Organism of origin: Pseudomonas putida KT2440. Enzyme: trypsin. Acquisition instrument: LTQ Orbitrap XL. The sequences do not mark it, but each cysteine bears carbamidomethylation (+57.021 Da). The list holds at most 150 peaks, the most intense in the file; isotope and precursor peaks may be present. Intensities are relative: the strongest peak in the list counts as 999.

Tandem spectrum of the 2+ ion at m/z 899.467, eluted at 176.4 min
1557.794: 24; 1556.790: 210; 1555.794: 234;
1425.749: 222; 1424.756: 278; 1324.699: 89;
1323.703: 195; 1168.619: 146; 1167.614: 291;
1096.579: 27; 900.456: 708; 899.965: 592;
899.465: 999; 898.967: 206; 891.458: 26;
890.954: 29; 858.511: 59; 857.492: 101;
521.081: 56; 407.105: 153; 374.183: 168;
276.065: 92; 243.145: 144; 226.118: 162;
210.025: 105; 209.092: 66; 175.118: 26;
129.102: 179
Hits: {"NKMTGVAEQFQYILR": "fairly high, 90%"}
Mods: none; Formula: C80H128N22O23S; Share of listed intensity explained: 69%; Bonds covered: 6 of 14; Protein: Ribonucleoside-diphosphate reductase subunit beta (nrdB, Q88NN0); Position in protein: 279-293; Stretches of unproven order: N1-K2, G5-V6, E8-L14
Explained peaks: y1 at 175.118; y8 at 1096.579; y9 at 1167.614; y11 at 1323.703; y12 at 1424.756; y13 at 1555.794; b2 at 243.145; b3 at 374.183; b2-NH3 at 226.118; parent-NH3(2+) at 890.954; parent(2+) at 899.465; parent-NH3(2+) iso1 at 891.458; parent(2+) iso1 at 899.965; y9 iso1 at 1168.619; y11 iso1 at 1324.699; y12 iso1 at 1425.749; y13 iso1 at 1556.790; y13 iso2 at 1557.794